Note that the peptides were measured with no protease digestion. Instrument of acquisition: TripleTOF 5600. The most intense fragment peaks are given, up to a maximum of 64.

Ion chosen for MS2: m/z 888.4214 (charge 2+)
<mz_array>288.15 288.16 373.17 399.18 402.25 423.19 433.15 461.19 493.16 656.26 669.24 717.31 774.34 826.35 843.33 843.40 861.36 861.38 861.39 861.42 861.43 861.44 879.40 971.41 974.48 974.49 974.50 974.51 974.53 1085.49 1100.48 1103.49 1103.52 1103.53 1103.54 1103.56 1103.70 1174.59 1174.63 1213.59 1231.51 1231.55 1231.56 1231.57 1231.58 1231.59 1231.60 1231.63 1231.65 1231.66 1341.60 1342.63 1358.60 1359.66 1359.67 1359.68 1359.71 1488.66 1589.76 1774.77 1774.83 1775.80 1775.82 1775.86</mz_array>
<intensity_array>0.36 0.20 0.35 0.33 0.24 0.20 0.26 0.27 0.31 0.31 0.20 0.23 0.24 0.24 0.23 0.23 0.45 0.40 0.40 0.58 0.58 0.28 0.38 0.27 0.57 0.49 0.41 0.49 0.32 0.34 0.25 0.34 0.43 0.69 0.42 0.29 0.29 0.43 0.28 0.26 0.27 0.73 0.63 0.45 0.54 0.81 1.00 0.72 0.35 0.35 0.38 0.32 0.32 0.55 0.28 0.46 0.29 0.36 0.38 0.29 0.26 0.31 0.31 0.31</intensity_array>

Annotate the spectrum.
y3 = 402.25, y6 = 774.34, y7 = 861.39, y8 = 974.49, y9 = 1103.53, y10 = 1174.59, y11 = 1231.59, y12 = 1359.66, y13 = 1488.66, y14 = 1589.76, b3 = 288.15, y7-H2O = 843.40, y9-H2O = 1085.49, y11-H2O = 1213.59, y12-H2O = 1341.60, y12-NH3 = 1342.63, b4-H2O = 399.18, prec-H2O++ = 879.40, prec = 1775.82

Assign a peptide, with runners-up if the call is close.
SVTEQGAELSNEERNL (prob. 99%)

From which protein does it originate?
14-3-3 protein zeta/delta (YWHAZ, P63104), residues 28 to 43.

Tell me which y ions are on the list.
y3, y6, y7, y8, y9, y10, y11, y12, y13 and y14.